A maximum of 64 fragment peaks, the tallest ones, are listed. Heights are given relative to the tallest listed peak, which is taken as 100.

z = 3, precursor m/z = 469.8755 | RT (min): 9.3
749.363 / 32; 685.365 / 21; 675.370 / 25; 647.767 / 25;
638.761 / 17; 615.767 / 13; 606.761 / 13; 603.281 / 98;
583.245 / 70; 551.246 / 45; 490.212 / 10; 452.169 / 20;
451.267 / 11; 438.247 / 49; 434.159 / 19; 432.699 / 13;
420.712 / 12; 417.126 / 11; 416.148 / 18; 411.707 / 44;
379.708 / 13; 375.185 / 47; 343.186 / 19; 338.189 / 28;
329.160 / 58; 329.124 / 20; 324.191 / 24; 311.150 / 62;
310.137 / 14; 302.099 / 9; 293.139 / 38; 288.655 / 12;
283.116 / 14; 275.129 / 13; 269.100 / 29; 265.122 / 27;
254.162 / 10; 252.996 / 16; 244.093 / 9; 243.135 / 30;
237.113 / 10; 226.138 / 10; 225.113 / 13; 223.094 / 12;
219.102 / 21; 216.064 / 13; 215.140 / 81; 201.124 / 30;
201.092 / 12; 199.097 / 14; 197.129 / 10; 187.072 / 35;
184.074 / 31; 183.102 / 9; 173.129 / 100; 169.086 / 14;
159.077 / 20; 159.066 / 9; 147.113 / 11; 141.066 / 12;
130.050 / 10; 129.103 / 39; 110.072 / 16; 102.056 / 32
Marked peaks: 215.140 (a2); 583.245 (y10²⁺); 375.185 (y6²⁺); 551.246 (y10-CH4SO²⁺); 129.103 (y1-H2O); 102.056 (immonium E); 749.363 (y6); 243.135 (b2); 647.767 (y11²⁺); 685.365 (y6-CH4SO); 343.186 (y6-CH4SO²⁺); 638.761 (y11-H2O²⁺); 432.699 (y7²⁺); 615.767 (y11-CH4SO²⁺); 147.113 (y1); 417.126 (internal GEDD); 490.212 (y8²⁺); 302.099 (internal GED)
What it could be:
1. LEGEDDPDRSM(ox)K (0.99)
Chemical formula: C55H90N16O25S; Monoisotopic mass: 1406.5984 Da; Precursor mass error: +4.5 ppm; Intensity explained: 32%; Bond coverage: 6 of 11; Residues whose order the peaks leave open: G3-E4, P7-M11

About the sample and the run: Organism of origin: Mus musculus. Experimental condition: material: brain; strain: C57BL/KS; genotype: Lepr db/+; health: lean control; time: age 15 weeks. Sample preparation did not include digestion with a protease. Ion dissociation was performed by HCD.